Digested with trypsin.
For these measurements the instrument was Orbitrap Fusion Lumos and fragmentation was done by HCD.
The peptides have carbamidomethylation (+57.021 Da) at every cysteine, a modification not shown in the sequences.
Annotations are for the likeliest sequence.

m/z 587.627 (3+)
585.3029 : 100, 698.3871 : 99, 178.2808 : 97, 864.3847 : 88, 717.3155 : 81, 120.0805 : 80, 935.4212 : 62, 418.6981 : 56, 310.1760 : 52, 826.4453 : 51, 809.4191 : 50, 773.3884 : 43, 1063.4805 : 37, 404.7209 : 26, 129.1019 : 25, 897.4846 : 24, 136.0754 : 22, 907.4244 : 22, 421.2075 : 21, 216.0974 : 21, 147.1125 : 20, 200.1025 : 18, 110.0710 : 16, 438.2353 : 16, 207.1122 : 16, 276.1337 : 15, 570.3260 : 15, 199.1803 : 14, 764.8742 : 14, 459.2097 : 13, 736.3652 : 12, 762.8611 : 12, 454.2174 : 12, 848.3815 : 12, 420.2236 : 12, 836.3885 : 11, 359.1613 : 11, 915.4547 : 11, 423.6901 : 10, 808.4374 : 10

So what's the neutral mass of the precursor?
The neutral mass is 1759.859 Da, from (m/z − 1.00728) × 3.

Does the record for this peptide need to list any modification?
No, there is none to report.

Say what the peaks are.
y1 = 147.11 | y2 = 310.18 | y3 = 438.24 | y4 = 585.30 | y5 = 698.39 | y6 = 826.45 | y7 = 897.48 | y12^2 = 773.39 | b2 = 216.10 | b6 = 717.32 | b6^2 = 359.16 | b7 = 864.38 | b8 = 935.42 | b9 = 1063.48 | y1-18 = 129.10 | y3-18 = 420.22 | y3-17 = 421.21 | y6-17 = 809.42 | y12-17^2 = 764.87 | b7-18^2 = 423.69 | b8-18^2 = 459.21 | a7 = 836.39 | a8 = 907.42 | internal-AQ = 200.10 | internal-FQ = 276.13 | F immonium = 120.08 | Y immonium = 136.08

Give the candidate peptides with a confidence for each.
SQTRDEFAQLFQYK
Conf.: 99%